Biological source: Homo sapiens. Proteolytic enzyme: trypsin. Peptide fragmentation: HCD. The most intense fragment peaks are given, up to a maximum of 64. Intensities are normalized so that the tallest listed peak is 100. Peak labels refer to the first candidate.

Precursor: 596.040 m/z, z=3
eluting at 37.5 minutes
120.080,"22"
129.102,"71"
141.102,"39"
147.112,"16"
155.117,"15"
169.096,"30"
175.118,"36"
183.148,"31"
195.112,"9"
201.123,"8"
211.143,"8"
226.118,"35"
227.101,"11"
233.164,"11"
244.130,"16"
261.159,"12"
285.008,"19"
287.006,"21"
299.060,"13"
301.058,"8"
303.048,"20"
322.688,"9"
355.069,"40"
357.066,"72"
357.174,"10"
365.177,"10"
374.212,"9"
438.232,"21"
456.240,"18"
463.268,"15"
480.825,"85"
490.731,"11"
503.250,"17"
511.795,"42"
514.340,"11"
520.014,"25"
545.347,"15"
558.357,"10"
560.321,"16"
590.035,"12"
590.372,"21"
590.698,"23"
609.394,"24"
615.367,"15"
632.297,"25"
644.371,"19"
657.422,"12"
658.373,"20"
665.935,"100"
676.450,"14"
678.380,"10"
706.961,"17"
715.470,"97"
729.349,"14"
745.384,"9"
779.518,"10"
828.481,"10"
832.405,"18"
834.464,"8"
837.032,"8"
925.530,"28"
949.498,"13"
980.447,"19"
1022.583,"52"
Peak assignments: 175.118 -> y1 +R | 676.450 -> y5 | 480.825 -> y7 2+ +KR | 545.347 -> y8 2+ +E | 609.394 -> y9 2+ +K | 665.935 -> y10 2+ +L | 715.470 -> y11 2+ +V | 779.518 -> y12 2+ +K | 520.014 -> y12 3+ | 837.032 -> y13 2+ +D | 558.357 -> y13 3+ | 357.174 -> b3 +[+42.0106]-ADK | 456.240 -> b4 +V | 657.422 -> y10-NH3 2+ | 706.961 -> y11-NH3 2+ | 438.232 -> b4-H2O | 590.035 -> p-H2O 3+ | 120.080 -> immonium F | 590.372 -> p-H2O 3+ isotope
Plausible peptides:
  [+42.0106]-ADKVLKEKRKLFIR | confident
Matched intensity: 38% | Bond coverage: 9 of 13 | Species: Homo sapiens | Observed mass: 1785.098 Da